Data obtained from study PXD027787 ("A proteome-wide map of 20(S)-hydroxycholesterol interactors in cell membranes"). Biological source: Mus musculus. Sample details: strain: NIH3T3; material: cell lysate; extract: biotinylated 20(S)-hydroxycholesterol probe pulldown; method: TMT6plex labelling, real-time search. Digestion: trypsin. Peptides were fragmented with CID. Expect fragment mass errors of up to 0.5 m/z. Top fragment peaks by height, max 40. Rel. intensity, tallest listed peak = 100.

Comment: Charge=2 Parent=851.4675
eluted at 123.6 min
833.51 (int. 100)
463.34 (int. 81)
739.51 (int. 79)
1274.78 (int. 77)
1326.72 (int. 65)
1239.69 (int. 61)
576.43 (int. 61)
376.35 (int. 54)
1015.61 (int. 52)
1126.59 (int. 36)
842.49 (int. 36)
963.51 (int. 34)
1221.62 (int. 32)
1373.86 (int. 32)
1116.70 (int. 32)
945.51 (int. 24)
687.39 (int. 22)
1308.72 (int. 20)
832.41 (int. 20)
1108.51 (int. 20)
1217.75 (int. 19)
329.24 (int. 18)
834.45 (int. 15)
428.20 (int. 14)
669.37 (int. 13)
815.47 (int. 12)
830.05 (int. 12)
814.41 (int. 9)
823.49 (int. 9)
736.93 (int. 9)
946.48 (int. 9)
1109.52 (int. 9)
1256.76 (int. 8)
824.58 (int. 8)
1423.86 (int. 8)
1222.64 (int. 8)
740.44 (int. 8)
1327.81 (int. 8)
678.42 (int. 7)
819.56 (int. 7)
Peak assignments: 376.35 [y1 +K[TMT6plex]]; 463.34 [y2 +S]; 576.43 [y3 +L]; 739.51 [y4 +Y]; 1015.61 [y6 +YL]; 1116.70 [y7 +T]; 1217.75 [y8 +T]; 1274.78 [y9 +G]; 1373.86 [y10 +V]; 736.93 [y11++ +V]; 329.24 [b3 +NDV]; 428.20 [b4 +V]; 687.39 [b7 +GTT]; 963.51 [b9 +YL]; 1126.59 [b10 +Y]; 1239.69 [b11 +L]; 1326.72 [b12 +S]; 1256.76 [y9-H2O]; 678.42 [y10-H2O++]; 669.37 [b7-H2O]; 832.41 [b8-H2O]; 945.51 [b9-H2O]; 1108.51 [b10-H2O]; 1221.62 [b11-H2O]; 1308.72 [b12-H2O]; 842.49 [parent-H2O++]; 740.44 [y4 iso1]; 1327.81 [b12 iso1]
Top candidate: NDVVGTTYLYLSK[TMT6plex]
Probability: 0.99
PTMs: a TMT 6/10/11-plex tag on K13 | Molecular formula: C75[13C]4H125N16[15N]O24 | Theoretical neutral mass: 1700.9188 Da | Precursor error: +1.0 ppm | Intensity explained: 82% | Bond coverage: 10 of 12 | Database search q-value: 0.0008 | Protein: Myoferlin (Myof, Q69ZN7) | Position in protein: 451-463 | Precursor neutral mass: 1700.920 Da